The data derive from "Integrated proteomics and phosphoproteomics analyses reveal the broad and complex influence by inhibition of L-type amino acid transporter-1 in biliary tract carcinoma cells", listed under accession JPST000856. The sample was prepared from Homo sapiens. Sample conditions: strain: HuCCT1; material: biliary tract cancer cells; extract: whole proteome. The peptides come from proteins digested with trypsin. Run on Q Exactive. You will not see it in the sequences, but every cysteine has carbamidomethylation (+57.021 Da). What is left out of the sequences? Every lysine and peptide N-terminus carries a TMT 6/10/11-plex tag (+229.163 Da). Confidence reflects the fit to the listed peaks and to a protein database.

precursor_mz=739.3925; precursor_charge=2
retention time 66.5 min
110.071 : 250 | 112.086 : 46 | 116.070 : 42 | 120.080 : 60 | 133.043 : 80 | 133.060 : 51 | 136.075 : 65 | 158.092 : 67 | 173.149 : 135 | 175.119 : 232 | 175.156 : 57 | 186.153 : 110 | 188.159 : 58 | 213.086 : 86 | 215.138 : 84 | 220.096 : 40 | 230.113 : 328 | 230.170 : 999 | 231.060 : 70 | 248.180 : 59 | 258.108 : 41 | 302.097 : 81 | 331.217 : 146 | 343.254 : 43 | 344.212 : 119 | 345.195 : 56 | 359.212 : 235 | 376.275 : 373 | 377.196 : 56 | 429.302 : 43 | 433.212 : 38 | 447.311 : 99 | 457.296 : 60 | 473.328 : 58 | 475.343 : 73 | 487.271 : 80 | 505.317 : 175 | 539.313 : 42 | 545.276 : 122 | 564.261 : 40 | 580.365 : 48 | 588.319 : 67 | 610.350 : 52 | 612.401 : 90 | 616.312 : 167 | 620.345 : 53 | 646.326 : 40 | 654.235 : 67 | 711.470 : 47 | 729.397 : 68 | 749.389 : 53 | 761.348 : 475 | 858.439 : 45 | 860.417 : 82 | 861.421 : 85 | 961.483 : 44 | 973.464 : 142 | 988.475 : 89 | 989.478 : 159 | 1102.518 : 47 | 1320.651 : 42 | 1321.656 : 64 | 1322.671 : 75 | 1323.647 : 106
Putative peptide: EQEIEDQ[+0.9840]K
Confidence: 99%
Modified residues: deamidation on Q7; Calculated monoisotopic mass: 1476.7713 Da; Precursor error: -0.6 ppm; Share of listed intensity explained: 37%; Bonds covered: 7 of 7; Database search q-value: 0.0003; From protein: Serine palmitoyltransferase 1 (SPTLC1, O15269); Location: 223-230; Taxon: Homo sapiens; Order not shown by the fragments: none
Fragment ions: whole tag (230.170), y1 (376.275), b1 (359.212), y2 (505.317), b3 (616.312), a1 (331.217), b6 (973.464), b2 (487.271), b4 (729.397), a3 (588.319), y3 (620.345), y4 (749.389), b7 (1102.518), b5 (858.439)